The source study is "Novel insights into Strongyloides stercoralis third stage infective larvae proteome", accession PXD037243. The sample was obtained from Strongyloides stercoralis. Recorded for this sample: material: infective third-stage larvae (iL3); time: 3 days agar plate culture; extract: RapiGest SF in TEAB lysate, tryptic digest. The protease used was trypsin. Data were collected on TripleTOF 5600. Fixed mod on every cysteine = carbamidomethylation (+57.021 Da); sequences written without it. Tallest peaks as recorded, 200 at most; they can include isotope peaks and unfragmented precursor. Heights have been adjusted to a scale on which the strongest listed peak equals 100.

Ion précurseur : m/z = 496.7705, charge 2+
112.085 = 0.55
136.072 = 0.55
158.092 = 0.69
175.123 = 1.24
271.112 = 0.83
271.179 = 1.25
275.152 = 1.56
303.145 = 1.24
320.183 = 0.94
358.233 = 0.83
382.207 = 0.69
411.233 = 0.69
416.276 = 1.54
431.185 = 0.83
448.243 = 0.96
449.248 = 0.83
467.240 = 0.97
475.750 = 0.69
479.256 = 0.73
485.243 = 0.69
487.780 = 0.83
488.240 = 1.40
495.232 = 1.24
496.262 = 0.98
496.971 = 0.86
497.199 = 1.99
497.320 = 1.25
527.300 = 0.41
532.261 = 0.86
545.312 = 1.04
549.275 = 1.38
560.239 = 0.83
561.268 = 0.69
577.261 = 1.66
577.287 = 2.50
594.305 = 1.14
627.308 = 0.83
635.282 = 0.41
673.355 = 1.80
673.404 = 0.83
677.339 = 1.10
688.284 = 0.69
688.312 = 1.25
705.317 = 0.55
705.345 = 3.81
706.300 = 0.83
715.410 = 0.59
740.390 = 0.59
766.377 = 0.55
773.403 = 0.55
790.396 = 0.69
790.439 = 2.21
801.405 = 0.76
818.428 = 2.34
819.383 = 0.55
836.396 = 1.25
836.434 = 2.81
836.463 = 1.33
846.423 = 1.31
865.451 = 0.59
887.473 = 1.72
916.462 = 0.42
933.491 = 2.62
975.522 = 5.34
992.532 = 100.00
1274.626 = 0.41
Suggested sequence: RYQEQIR, 90%
Formula: C42H69N15O13 | Calculated mass: 991.5199 Da | Precursor mass error: +6.6 ppm | Bond coverage: 6 of 6
Labelled peaks: 175.12 = y1+ | 545.31 = y4+ | 673.36 = y5+ | 836.43 = y6+ | 448.24 = b3+ | 577.29 = b4+ | 705.35 = b5+ | 818.43 = b6+ | 158.09 = y1-NH3+ | 271.18 = y2-NH3+ | 527.30 = y4-H2O+ | 303.15 = b2-NH3+ | 688.31 = b5-NH3+ | 801.41 = b6-NH3+